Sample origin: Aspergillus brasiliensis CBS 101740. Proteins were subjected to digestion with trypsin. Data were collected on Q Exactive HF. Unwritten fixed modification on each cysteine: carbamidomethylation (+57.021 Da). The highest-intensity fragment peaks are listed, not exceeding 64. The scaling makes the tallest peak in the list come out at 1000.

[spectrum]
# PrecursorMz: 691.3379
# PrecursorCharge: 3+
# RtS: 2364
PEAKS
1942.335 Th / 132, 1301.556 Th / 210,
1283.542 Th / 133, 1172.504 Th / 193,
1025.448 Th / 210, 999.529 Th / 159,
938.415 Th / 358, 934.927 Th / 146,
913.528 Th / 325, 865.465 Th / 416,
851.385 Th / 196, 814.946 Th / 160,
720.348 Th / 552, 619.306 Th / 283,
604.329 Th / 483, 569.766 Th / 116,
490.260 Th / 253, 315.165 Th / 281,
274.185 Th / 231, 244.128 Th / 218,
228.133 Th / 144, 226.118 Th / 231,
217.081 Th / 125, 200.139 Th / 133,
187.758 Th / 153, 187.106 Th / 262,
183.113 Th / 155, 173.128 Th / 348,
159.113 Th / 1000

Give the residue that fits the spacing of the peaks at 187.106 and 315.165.
gap=128.059; residue=glutamine (Q); residue mass=128.059

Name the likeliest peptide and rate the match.
SVQVTQKEFSSMTESEVR - secure

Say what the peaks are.
159.113 a2, 187.106 b2, 200.139 internal-VQ-CO, 217.081 internal-ES, 228.133 internal-VQ, 274.185 y2, 315.165 b3, 490.260 y4, 619.306 y5, 720.348 y6, 851.385 y7, 934.927 y16-NH3++, 938.415 y8, 1025.448 y9, 1172.504 y10, 1283.542 y11-H2O, 1301.556 y11

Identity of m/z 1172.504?
Ion y10 is the peak at m/z 1172.504: the last 10 residues (FSSMTESEVR), charge 1+.